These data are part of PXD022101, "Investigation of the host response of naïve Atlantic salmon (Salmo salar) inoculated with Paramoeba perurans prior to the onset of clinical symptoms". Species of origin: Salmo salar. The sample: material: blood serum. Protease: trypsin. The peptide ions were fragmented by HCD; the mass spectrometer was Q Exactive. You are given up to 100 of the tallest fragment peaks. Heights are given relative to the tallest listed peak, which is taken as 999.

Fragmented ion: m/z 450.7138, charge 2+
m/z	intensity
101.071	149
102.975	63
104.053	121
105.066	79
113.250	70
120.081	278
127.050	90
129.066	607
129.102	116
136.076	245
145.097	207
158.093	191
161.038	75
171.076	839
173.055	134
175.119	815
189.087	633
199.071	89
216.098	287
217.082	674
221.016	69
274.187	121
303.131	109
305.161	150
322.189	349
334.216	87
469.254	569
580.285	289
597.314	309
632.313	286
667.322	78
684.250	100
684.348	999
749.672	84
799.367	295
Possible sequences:
1. TDSQFFR | 0.99
Formula: C40H57N11O13; Precursor error: -0.8 ppm; Share of listed intensity explained: 64%; Cleavages seen: 6 of 6; Source protein: Complement component C6 (CO6, C0H9G0); Organism: Salmo salar
Peak assignments: 101.071 is immonium Q, 120.081 is immonium F, 158.093 is y1-NH3, 175.119 is y1, 189.087 is a2, 199.071 is b2-H2O, 216.098 is internal-SQ, 217.082 is b2, 305.161 is y2-NH3, 322.189 is y2, 469.254 is y3, 580.285 is y4-NH3, 597.314 is y4, 667.322 is y5-NH3, 684.348 is y5, 799.367 is y6